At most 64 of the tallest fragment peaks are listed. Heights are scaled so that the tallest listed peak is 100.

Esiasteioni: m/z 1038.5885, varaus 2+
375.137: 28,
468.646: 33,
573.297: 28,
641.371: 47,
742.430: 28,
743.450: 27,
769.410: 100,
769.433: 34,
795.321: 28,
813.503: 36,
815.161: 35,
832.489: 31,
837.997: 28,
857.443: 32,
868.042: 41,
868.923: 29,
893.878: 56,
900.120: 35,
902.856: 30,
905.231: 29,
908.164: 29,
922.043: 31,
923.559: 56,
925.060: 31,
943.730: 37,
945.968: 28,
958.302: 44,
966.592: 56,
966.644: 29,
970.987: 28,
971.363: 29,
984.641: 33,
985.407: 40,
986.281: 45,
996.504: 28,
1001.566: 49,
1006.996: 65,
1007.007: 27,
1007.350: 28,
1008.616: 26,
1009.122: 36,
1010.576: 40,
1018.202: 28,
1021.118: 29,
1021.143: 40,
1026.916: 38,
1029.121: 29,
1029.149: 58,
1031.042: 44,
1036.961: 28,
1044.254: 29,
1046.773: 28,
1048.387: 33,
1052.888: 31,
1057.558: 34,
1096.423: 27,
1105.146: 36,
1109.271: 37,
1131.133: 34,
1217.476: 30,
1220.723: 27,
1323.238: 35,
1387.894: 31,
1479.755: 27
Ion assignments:
| m/z | ion |
|---|---|
| 573.297 | y6 |
| 769.410 | y8 +PV |
| 1010.576 | y10 +KI |
| 1220.723 | y12 +PI |
| 641.371 | b6 |
| 1001.566 | y20-17^2 |
| 743.450 | b15-18^2 |
Interpretation: GQKVLDSGAPIKIPVGPETLG
Chance of being right: 60%
Precursor neutral mass: 2075.162 Da

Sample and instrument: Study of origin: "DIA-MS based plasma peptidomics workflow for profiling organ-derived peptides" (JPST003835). Source organism: Mus musculus. Sample details: material: kidney; extract: endogenous peptide extract. These peptides were analyzed without prior protease digestion. MS instrument: timsTOF HT.